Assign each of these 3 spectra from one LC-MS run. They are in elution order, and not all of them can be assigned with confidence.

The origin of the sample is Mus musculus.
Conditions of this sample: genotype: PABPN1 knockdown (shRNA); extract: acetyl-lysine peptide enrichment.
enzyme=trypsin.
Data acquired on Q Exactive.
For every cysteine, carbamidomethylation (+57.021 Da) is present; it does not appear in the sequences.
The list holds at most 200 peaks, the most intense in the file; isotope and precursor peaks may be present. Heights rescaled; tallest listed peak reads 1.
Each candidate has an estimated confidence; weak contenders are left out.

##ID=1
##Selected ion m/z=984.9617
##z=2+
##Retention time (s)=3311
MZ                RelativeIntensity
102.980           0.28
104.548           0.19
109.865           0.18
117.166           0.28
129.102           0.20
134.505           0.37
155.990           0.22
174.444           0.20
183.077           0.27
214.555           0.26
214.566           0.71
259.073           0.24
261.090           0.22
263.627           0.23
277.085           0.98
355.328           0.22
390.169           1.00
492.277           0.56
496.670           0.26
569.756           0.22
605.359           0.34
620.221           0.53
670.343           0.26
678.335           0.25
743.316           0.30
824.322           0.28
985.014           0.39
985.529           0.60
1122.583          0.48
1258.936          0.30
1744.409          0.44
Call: unknown

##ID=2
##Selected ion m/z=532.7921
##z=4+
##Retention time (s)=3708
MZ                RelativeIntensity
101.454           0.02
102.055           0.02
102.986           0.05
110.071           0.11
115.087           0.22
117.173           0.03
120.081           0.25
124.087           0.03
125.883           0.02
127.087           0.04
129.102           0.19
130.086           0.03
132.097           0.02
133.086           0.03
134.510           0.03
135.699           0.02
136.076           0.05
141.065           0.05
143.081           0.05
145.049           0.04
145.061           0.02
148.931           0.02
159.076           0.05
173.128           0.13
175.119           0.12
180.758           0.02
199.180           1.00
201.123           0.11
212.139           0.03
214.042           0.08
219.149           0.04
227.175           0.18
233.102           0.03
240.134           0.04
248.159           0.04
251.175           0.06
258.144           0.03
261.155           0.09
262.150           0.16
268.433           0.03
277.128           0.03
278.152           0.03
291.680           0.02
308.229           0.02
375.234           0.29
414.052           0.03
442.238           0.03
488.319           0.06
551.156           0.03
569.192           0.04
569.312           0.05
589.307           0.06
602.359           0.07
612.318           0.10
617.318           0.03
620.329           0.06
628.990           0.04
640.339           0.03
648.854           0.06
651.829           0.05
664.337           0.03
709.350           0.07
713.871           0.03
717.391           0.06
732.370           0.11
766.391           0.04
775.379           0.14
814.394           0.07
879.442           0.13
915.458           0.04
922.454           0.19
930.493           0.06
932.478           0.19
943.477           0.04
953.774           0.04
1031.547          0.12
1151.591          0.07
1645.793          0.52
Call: LIGTEK(ac)FHKVTNDNLLSR isolated at M+1 [90%]; else LIGTEKFHK(ac)VTNDNLLSR isolated at M+1 [10%]
Positional isomers that this scan does not fully resolve.
Annotated peaks (best match):
| m/z | ion |
|---|---|
| 102.055 | Imm-E |
| 110.071 | Imm-H |
| 120.081 | Imm-F |
| 141.065 | int. GT-H2O |
| 159.076 | int. GT |
| 173.128 | int. VT-CO |
| 175.119 | y1 |
| 199.180 | a2 |
| 201.123 | int. VT |
| 227.175 | b2 |
| 262.150 | y2 |
| 375.234 | y3 |
| 488.319 | y4 |
| 602.359 | y5 |
| 640.339 | y11-NH3++ |
| 648.854 | y11++ |
| 713.871 | y12-NH3++ |
| 717.391 | y6 |
| 915.458 | y8-NH3 |
| 932.478 | y8 |
| 1031.547 | y9 |

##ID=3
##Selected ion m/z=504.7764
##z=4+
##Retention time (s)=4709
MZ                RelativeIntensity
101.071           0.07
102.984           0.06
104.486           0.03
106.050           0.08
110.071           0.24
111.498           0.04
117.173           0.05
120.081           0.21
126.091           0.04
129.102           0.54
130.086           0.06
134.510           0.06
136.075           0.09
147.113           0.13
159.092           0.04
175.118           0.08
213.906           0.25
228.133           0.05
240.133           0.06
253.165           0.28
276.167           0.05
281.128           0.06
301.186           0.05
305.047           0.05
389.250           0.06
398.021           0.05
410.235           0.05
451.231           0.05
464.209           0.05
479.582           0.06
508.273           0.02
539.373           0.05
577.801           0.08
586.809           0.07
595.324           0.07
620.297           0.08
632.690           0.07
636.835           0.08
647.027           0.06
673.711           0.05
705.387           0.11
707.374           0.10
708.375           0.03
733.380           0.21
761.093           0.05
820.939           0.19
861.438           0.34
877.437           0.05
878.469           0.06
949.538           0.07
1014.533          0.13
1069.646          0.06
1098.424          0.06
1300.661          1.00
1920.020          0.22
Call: LRNWHHGLSAQILNVK(ac)S isolated at M+1 [90%]
Annotated peaks:
| m/z | ion |
|---|---|
| 101.071 | Imm-Q |
| 106.050 | y1 |
| 110.071 | Imm-H |
| 126.091 | Imm-K(ac)-NH3 |
| 159.092 | Imm-W |
| 253.165 | b2-NH3 |
| 451.231 | b7++ |
| 577.801 | b10-H2O++ |
| 586.809 | b10++ |
| 707.374 | b5 |
| 708.375 | b5 isotope |
| 820.939 | b14++ |
| 1014.533 | b8 |
| 1300.661 | b11 |